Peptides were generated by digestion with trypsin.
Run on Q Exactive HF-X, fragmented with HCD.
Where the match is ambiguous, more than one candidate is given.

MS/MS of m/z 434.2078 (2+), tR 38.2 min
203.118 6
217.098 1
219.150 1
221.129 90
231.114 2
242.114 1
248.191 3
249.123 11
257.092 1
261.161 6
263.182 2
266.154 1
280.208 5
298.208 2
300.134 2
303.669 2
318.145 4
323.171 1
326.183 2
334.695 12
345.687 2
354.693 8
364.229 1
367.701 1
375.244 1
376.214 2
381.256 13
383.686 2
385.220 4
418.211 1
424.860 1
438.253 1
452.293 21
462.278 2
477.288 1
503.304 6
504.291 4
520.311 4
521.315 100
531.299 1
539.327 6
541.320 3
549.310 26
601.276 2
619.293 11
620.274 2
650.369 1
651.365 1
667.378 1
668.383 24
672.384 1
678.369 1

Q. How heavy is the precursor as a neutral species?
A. Neutral mass = 2 × (m/z − 1.00728) = 866.401 Da.

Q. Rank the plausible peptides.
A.
1) TFS(+79.97)ATVR(+6.02) | 99%

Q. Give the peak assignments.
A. y_2 +VR(+6.02) = 280.208, y_3 +T = 381.256, y_4 +A = 452.293, y_5 +S(+79.97) = 619.293, y_6^2 +F = 383.686, b_2 +TF = 249.123, y_2-NH3 = 263.182, y_3-NH3 = 364.229, y_5-H3PO4 = 521.315, y_5-H2O = 601.276, y_5-H3PO4^2 = 261.161, y_6-H3PO4 = 668.383, y_6-H3PO4^2 = 334.695, b_2-H2O = 231.114, b_3-H3PO4 = 318.145, a_2 = 221.129, p-H3PO4^2 = 385.220